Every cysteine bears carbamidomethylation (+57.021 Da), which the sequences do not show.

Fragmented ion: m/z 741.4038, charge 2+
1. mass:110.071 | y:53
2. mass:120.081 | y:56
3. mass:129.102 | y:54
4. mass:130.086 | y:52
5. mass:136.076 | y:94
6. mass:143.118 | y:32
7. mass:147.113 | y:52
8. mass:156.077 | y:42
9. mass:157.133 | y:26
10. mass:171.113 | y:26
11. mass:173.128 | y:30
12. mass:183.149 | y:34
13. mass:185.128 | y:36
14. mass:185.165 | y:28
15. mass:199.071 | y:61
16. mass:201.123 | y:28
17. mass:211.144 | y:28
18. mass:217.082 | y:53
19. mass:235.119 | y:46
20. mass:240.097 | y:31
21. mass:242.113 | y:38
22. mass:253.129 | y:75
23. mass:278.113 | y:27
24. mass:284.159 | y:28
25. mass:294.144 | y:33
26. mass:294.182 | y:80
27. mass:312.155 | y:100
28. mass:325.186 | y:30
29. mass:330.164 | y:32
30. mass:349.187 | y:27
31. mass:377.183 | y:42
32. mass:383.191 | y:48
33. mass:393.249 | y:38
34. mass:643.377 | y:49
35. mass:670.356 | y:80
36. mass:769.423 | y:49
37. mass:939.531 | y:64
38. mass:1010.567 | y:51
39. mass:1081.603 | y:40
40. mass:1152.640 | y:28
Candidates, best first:
1. ESIAAAGLVGGYVFK (prob. 0.99)
Modifications: none
Elemental formula: C69H108N16O20
Theoretical neutral mass: 1480.7926 Da
Precursor mass error: +0.3 ppm
Backbone bonds with an ion: 10 of 14
Protein: D-2-hydroxyglutarate dehydrogenase, mitochondrial (LOC118281643, A0A2H1V529)
Species: Spodoptera frugiperda
Neutral mass: 1480.793 Da
Order not shown by the fragments: E1-S2, G7-L8, G10-Y12
Labelled peaks: 147.113: y1 | 294.182: y2 | 393.249: y3 | 670.356: y6 | 769.423: y7 | 939.531: y9 | 1010.567: y10 | 1081.603: y11 | 1152.640: y12 | 217.082: b2 | 330.164: b3 | 129.102: y1-H2O | 130.086: y1-NH3 | 199.071: b2-H2O | 312.155: b3-H2O | 383.191: b4-H2O | 143.118: internal-GL-CO | 157.133: internal-IA-CO | 171.113: internal-GL | 173.128: internal-SI-CO | 185.128: internal-IA | 201.123: internal-SI | 278.113: internal-GGY | 377.183: internal-VGGY | 120.081: immonium F | 136.076: immonium Y

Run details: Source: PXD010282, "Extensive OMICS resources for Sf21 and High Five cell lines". Species in the dataset: Spodoptera frugiperda and Trichoplusia ni. Sample conditions: strain: Sf21; material: cells; extract: tryptic peptides, high pH reversed-phase prefractionated; method: MaxQuant Andromeda peak list, HCD FTMS. Digestion enzyme: trypsin. Fragments with a clear isotope pattern were recalculated as singly charged ions.